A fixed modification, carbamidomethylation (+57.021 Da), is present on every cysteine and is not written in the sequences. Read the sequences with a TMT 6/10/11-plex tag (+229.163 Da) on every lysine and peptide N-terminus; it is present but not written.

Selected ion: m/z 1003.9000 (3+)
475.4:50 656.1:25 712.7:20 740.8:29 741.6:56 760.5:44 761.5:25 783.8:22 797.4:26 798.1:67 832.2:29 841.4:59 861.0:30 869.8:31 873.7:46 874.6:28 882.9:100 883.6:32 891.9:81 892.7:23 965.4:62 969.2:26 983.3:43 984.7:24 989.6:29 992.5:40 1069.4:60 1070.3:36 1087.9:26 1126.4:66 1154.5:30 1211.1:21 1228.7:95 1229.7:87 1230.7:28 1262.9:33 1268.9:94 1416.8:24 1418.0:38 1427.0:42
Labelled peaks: 475.4 = y2; 656.1 = b9 2+; 712.7 = b10 2+; 740.8 = b11 2+; 760.5 = y5; 761.5 = y5 M+1; 797.4 = b12 2+; 832.2 = b13-H2O 2+; 841.4 = b13 2+; 873.7 = y6; 874.6 = y6 M+1; 891.9 = b14 2+; 984.7 = y7-H2O; 1069.4 = b17 2+; 1154.5 = b19 2+; 1211.1 = b20 2+; 1228.7 = y9; 1229.7 = y9 M+1; 1416.8 = y11
Sequence: QELRPTLNELGISTPEELGLDKV
Assignment confidence: 0.99
Theoretical neutral mass: 3008.6800 Da | Matched intensity: 47% | Order not shown by the fragments: Q1-E9, P15-E17, K22-V23

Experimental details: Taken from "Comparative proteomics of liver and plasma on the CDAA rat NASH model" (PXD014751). The origin of the sample is Rattus norvegicus. Conditions of this sample: strain: Han Wistar (RjHan:WI); time: 12 weeks on diet; diet: CDAA and CSAA animals mixed in one TMT plex. The protease here was trypsin. Mass spectrometer Orbitrap Fusion Lumos, fragmentation CID. The fragment scans are low resolution (about ±0.5 m/z).